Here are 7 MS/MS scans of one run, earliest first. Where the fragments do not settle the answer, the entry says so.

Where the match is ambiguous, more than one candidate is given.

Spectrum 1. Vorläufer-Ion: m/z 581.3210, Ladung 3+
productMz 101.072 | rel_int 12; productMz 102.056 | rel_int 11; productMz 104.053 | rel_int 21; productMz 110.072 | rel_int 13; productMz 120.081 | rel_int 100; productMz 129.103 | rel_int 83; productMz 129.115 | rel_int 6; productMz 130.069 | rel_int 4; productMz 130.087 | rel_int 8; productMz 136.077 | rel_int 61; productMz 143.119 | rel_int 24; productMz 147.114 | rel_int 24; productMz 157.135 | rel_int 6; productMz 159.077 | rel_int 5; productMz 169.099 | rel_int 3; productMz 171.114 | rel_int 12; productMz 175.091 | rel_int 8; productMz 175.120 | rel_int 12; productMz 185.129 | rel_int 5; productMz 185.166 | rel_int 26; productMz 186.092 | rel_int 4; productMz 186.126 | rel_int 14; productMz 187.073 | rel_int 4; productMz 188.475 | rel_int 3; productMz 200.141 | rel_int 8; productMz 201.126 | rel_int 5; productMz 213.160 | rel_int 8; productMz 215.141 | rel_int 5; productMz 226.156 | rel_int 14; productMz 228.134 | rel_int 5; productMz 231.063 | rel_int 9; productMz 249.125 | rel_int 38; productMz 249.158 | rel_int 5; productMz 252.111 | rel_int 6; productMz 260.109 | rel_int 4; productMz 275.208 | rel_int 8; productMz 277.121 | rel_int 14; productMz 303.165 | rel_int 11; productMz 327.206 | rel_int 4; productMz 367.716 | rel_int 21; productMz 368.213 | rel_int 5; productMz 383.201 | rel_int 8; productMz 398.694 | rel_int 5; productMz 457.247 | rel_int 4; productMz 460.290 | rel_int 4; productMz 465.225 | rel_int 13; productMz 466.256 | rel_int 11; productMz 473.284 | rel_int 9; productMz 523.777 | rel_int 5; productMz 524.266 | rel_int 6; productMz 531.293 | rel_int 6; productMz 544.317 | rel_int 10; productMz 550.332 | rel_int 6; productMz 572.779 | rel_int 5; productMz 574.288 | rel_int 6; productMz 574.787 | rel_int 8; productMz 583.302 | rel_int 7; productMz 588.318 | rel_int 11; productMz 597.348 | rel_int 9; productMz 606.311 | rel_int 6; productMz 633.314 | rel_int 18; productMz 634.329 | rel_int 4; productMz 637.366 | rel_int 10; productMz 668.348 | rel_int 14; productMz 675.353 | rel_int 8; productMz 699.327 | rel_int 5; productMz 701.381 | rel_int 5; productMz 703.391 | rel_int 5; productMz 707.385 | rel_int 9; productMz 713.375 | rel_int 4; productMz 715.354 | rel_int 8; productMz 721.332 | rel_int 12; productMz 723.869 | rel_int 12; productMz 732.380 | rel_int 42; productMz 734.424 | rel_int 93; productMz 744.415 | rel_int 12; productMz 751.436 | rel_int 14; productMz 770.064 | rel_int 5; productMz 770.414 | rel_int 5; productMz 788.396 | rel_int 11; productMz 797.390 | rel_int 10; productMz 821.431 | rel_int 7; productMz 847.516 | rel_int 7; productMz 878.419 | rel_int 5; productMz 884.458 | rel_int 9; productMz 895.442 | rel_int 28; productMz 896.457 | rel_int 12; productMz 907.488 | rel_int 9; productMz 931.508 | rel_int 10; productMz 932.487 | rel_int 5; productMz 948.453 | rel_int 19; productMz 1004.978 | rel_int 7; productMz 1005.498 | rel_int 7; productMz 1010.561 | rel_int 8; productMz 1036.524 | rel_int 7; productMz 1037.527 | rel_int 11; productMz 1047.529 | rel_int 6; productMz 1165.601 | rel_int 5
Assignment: NVHNPAVYLPSFAGKK
Est. probability: 0.99
Modifications: none | Intensity explained: 47% | Cleavage: one end was not made by the enzyme
Peak annotations:
- imm. F, 120.081
- y7, 734.424
- y1-H2O, 129.103
- imm. Y, 136.077
- b7, 732.380
- b8, 895.442
- y1, 147.114
- y7(2+), 367.716
- b6, 633.314
- a2, 186.126
- b4, 465.225
- imm. H, 110.072
- int. PSFAGK, 588.318
- y6, 637.366
- int. PAVYL, 544.317
- y9, 1010.561
- y2, 275.208
- y1-NH3, 130.087
- b7-NH3, 715.354
- y8, 847.516
- y5, 550.332
- b8-NH3, 878.419

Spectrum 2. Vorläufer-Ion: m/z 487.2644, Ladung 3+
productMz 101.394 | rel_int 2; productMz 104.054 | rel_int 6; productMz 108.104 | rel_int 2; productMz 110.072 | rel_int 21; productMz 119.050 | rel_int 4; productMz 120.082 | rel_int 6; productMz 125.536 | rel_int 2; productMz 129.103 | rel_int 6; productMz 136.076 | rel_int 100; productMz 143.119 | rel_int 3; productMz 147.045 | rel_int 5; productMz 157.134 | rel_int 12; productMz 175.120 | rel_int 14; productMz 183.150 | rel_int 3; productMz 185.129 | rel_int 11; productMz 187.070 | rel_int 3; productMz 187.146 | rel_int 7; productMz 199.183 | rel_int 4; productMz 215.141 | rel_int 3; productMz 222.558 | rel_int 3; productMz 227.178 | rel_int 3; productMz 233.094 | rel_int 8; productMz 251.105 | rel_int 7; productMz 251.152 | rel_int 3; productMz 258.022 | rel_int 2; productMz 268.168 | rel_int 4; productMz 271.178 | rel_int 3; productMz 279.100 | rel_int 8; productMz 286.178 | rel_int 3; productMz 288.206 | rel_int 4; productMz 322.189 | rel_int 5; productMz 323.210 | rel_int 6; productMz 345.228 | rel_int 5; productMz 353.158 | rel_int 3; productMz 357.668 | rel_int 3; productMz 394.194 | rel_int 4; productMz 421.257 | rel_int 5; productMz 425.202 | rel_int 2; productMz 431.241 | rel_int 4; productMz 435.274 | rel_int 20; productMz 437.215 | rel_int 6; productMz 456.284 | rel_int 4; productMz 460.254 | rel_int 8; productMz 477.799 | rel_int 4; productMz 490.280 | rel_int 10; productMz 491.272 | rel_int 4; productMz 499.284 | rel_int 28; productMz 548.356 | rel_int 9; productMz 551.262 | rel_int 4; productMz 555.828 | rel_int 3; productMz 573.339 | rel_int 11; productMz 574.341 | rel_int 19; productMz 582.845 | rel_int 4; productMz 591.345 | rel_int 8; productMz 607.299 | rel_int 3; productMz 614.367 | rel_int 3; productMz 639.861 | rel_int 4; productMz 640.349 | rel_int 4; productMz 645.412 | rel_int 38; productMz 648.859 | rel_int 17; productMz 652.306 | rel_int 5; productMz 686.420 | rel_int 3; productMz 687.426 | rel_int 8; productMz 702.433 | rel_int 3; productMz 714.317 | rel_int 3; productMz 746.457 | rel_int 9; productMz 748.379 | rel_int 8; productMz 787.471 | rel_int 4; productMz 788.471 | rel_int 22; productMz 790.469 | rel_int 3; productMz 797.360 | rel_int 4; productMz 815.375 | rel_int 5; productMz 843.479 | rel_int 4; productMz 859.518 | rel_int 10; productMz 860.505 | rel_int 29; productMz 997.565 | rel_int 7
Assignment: YDALHNTPLFIR
Est. probability: 0.99
Modifications: none | Intensity explained: 66% | Cleavage: one end was not made by the enzyme
Peak annotations:
- imm. Y, 136.076
- y5, 645.412
- y7, 860.505
- y8(2+), 499.284
- imm. H, 110.072
- y3, 435.274
- y11(2+), 648.859
- y1, 175.120
- int. AL-CO, 157.134
- int. AL, 185.129
- y8-H2O(2+), 490.280
- y6, 746.457
- y4, 548.356
- b2, 279.100
- y10(2+), 591.345
- y8, 997.565
- a2, 251.105
- int. DALH, 437.215
- y5(2+), 323.210
- imm. F, 120.082
- b7, 815.375
- int. ALH, 322.189
- y11-NH3(2+), 640.349
- y11-H2O(2+), 639.861
- y7-NH3, 843.479
- y2, 288.206
- b7-H2O, 797.360
- y2-NH3, 271.178
- int. LH, 251.152
- b6(2+), 357.668
- int. HNT, 353.158
- int. DA, 187.070
- b6, 714.317
- y9(2+), 555.828

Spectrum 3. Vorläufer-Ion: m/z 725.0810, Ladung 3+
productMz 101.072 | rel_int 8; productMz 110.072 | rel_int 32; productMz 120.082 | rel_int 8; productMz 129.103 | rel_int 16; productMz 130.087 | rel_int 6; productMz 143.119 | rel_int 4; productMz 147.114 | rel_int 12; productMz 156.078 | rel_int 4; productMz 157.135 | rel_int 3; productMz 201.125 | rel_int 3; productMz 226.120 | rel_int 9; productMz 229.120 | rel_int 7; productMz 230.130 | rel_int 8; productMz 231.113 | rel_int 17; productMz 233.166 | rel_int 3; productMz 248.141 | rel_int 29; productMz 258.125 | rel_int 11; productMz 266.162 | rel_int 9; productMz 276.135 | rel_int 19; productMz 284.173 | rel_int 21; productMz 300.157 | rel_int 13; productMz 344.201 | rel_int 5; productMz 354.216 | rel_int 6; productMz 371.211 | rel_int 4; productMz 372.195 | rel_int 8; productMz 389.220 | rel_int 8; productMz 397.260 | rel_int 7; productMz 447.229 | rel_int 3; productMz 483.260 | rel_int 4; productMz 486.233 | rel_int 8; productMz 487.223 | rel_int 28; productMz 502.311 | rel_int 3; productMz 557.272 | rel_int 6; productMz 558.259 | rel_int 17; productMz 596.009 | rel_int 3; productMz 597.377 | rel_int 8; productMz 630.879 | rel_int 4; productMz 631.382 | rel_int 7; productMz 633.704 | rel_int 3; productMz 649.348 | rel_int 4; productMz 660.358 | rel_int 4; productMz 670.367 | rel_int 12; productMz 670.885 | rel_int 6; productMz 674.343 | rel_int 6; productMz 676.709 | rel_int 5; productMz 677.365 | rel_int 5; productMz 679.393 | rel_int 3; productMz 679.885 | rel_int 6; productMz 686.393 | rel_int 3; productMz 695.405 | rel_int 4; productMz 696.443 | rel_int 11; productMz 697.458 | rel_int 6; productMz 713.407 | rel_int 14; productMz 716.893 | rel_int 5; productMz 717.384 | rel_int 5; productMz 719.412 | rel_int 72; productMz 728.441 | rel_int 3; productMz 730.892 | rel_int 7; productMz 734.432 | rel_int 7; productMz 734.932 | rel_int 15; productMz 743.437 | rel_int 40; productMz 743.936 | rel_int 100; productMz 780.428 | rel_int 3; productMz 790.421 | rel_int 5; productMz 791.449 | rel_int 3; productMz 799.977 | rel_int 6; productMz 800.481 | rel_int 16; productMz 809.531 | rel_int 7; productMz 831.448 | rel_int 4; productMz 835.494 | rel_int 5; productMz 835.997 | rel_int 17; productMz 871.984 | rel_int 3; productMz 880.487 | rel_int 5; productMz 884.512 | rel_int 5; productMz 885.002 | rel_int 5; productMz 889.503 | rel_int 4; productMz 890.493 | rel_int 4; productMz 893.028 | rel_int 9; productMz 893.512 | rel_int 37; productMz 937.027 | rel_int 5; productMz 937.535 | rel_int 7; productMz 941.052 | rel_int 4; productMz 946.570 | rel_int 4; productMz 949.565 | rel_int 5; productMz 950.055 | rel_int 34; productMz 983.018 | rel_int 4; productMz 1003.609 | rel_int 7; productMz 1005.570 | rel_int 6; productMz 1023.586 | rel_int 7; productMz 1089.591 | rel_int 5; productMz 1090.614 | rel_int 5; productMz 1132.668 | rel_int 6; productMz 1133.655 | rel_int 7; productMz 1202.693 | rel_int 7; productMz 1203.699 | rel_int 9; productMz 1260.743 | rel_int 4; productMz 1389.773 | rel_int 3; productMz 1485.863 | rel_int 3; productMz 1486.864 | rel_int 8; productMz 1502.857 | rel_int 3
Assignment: QFIDALPQKEGHLVTVLHK
Est. probability: 0.99
Modifications: none | Intensity explained: 56% | Cleavage: one end was not made by the enzyme
Peak annotations:
- precursor-NH3(3+), 719.412
- y13(2+), 743.437
- imm. H, 110.072
- a2, 248.141
- b4-NH3, 487.223
- y2, 284.173
- b2, 276.135
- b5-NH3, 558.259
- y1-H2O, 129.103
- y13-NH3(2+), 734.932
- int. IDA, 300.157
- b6-H2O, 670.367
- y1, 147.114
- b2-H2O, 258.125
- y6, 696.443
- y2-H2O, 266.162
- int. PQ, 226.120
- b4-H2O, 486.233
- b3-NH3, 372.195
- a1, 101.072
- y5, 597.377
- imm. F, 120.082
- b3, 389.220
- y3, 397.260
- b17-NH3(2+) iso1, 937.535
- y13-H2O(2+), 734.432
- y7, 809.531
- y9, 1003.609
- int. ID, 229.120
- b13-NH3(2+), 730.892
- y10, 1132.668
- b5-H2O, 557.272
- int. PQK, 354.216
- b12-NH3(2+), 674.343
- y1-NH3, 130.087
- y14(2+), 799.977
- y17(2+), 949.565
- b17-NH3(2+), 937.027
- y15(2+), 835.494
- b16-NH3(2+), 880.487
- y11, 1260.743
- b3-H2O, 371.211
- y17-NH3(2+), 941.052
- y11(2+), 630.879
- int. PQKE, 483.260
- y13, 1485.863
- y9(2+), 502.311
- y12-NH3(2+), 686.393
- b14-NH3(2+), 780.428
- int. FIDA, 447.229
- int. VT, 201.125

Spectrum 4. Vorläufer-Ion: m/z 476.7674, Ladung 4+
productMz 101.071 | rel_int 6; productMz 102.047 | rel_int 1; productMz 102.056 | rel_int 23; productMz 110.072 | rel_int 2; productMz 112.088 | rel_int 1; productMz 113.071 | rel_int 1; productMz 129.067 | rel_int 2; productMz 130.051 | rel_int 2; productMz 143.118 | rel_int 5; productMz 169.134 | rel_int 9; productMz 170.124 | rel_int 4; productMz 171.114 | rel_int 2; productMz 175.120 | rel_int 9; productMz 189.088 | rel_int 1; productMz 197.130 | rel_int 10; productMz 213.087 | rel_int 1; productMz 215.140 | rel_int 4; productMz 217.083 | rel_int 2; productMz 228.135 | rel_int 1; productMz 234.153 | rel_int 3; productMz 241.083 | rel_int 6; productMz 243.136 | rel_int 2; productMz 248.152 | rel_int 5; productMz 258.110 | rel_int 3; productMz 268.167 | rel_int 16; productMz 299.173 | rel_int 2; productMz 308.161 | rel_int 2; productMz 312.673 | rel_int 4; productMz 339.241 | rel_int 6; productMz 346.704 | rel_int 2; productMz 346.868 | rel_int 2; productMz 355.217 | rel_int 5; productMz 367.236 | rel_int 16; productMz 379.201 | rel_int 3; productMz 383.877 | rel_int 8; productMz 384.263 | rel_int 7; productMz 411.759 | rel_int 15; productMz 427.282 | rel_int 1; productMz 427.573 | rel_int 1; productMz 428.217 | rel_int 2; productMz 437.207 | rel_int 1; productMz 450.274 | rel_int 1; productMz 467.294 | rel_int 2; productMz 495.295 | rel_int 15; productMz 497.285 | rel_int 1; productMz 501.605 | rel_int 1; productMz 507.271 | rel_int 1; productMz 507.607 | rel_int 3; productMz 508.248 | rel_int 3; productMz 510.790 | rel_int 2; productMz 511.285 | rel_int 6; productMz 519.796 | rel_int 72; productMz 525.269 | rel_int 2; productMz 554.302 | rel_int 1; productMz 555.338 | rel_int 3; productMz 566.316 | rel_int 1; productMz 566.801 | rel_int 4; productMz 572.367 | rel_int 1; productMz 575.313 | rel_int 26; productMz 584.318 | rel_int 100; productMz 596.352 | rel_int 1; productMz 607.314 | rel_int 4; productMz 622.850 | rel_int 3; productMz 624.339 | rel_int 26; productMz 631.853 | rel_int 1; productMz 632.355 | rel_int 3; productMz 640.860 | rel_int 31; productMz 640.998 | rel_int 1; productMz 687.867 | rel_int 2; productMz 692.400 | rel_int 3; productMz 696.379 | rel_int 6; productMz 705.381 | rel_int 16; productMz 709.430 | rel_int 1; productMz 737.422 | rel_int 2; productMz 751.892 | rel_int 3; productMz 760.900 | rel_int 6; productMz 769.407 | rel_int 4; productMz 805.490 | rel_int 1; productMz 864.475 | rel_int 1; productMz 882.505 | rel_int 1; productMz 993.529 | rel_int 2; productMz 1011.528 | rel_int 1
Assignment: PVAVQELESELHQLRR
Est. probability: 0.99
Modifications: none | Intensity explained: 84%
Peak annotations:
- y9(2+), 584.318
- y8(2+), 519.796
- y10(2+), 640.860
- b6, 624.339
- y9-H2O(2+), 575.313
- imm. E, 102.056
- b3, 268.167
- b4, 367.236
- y11(2+), 705.381
- y6(2+), 411.759
- b5, 495.295
- b2, 197.130
- a2, 169.134
- y1, 175.120
- a4, 339.241
- y11-H2O(2+), 696.379
- y12-NH3(2+), 760.900
- imm. Q, 101.071
- y8-NH3(2+), 511.285
- y5(2+), 355.217
- int. VA-CO, 143.118
- b6-NH3, 607.314
- y12(2+), 769.407
- int. EL-CO, 215.140
- int. QE, 258.110
- y5-NH3, 692.400
- y4-NH3, 555.338
- int. AVQE, 428.217
- int. VA, 171.114
- y5-NH3(2+), 346.704
- imm. H, 110.072
- int. AVQ, 299.173
- int. EL, 243.136
- y8(3+), 346.868
- y8-H2O(2+), 510.790
- b7, 737.422
- int. ES, 217.083
- y4, 572.367
- y10-H2O(2+), 631.853
- imm. R-NH3, 112.088
- int. VQ, 228.135
- y5, 709.430
- y10(3+), 427.573
- y3-NH3, 427.282
- int. ES-CO, 189.088
- y6-NH3, 805.490

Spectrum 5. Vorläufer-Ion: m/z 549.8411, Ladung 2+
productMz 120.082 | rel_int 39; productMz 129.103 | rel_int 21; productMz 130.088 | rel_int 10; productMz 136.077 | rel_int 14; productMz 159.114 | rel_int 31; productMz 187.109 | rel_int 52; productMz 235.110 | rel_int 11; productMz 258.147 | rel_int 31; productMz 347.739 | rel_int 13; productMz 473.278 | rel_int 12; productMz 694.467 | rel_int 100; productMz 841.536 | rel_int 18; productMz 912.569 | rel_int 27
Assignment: SVAFPLPVLR
Est. probability: 0.80
Competing matches: anything else - 0.20
Peak annotations:
- y6, 694.467
- b2, 187.109
- imm. F, 120.082
- b3, 258.147
- a2, 159.114
- y8, 912.569
- y7, 841.536
- y6(2+), 347.739

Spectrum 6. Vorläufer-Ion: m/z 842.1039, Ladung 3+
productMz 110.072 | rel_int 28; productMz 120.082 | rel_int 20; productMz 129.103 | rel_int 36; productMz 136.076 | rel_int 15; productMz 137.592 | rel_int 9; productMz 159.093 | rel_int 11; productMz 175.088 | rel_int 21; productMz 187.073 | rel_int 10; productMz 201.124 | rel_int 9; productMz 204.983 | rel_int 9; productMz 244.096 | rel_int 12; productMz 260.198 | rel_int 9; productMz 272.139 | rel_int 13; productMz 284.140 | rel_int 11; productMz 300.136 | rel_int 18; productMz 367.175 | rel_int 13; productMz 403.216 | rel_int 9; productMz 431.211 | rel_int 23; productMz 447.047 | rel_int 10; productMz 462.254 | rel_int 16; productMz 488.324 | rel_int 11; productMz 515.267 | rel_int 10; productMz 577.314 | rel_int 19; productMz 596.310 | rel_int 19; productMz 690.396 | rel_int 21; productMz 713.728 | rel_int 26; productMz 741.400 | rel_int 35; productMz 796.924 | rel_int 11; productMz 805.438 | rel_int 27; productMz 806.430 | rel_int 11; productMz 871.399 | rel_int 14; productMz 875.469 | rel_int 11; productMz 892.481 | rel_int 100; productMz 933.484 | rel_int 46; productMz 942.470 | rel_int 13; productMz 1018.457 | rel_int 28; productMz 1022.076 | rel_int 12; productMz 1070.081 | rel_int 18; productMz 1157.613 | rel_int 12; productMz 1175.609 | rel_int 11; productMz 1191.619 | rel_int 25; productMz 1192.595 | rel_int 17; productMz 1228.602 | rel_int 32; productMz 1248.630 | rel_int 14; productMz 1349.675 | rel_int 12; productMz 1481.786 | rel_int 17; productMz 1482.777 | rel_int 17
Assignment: HQTPLLDQLETGPW(ox)PSFVSDIK
Est. probability: 0.65
Competing matches: HQTPLLDQLETGP(ox)WPSFVSDIK - 0.10; anything else - 0.25
Peak annotations (top candidate):
- y8, 892.481
- b8, 933.484
- y1-H2O, 129.103
- imm. H, 110.072
- y10, 1191.619
- b3-H2O(2+), 175.088
- b6, 690.396
- imm. F, 120.082
- b5, 577.314
- y10(2+), 596.310
- int. PW(ox), 300.136
- y4, 462.254
- y11, 1248.630
- int. PW(ox)-CO, 272.139
- b3, 367.175
- y12, 1349.675
- int. DQ, 244.096
- b10-H2O, 1157.613
- imm. W, 159.093
- b10, 1175.609
- y2, 260.198
- b7(2+), 403.216

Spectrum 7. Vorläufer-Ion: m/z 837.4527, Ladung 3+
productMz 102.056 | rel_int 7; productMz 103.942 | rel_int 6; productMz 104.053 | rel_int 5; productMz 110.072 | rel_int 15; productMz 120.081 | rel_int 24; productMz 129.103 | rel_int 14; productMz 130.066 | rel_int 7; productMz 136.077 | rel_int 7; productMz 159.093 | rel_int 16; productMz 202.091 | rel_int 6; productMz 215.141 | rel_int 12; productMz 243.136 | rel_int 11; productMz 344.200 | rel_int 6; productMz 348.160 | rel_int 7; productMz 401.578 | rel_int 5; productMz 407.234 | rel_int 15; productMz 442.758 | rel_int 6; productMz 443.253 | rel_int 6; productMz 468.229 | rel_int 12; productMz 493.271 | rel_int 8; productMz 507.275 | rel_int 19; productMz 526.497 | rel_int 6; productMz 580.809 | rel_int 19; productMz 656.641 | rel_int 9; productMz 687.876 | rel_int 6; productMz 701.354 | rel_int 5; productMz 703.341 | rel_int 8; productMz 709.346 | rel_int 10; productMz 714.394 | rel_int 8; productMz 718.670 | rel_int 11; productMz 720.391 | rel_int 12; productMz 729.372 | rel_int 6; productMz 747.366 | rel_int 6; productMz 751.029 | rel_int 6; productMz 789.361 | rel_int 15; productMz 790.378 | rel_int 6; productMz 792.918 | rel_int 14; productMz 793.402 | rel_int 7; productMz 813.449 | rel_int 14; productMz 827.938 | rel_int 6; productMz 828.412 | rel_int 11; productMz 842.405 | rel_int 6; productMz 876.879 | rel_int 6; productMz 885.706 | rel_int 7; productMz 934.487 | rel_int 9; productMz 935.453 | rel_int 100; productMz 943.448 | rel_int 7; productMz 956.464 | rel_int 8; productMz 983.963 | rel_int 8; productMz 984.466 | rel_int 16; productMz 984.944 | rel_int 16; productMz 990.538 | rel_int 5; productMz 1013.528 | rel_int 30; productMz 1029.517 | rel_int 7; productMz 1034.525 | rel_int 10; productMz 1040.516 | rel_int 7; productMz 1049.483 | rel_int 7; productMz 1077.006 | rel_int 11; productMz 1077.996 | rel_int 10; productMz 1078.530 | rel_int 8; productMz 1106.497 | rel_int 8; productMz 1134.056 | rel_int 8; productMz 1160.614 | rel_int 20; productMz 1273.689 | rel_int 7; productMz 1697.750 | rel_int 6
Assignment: RTSQQLVAEFLTTVPGASEEFAK picked at isotope +1
Est. probability: 0.90
Modifications: none | Intensity explained: 39%
Peak annotations:
- y9, 935.453
- imm. F, 120.081
- b10, 1160.614
- b10(2+), 580.809
- b9(2+), 507.275
- b7(2+), 407.234
- y1-H2O, 129.103
- y9(2+), 468.229
- int. LT, 215.141
- y10, 1034.525
- b6, 714.394
- b11, 1273.689
- imm. E, 102.056
- b12(2+), 687.876
- b8(2+), 442.758
- b15-NH3(2+), 827.938

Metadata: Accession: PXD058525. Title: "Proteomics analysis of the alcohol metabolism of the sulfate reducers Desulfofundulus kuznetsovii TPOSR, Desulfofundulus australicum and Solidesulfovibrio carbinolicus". Recorded for this sample: material: cells; genotype: wild type; treatment: electron donor: methanol; dose: 20 mM; medium: sulfate basal medium with cobalt and vitamin B12; time: mid-exponential phase. Enzyme used for proteolysis: trypsin. Recorded with HCD fragmentation (instrument: Orbitrap Exploris 480).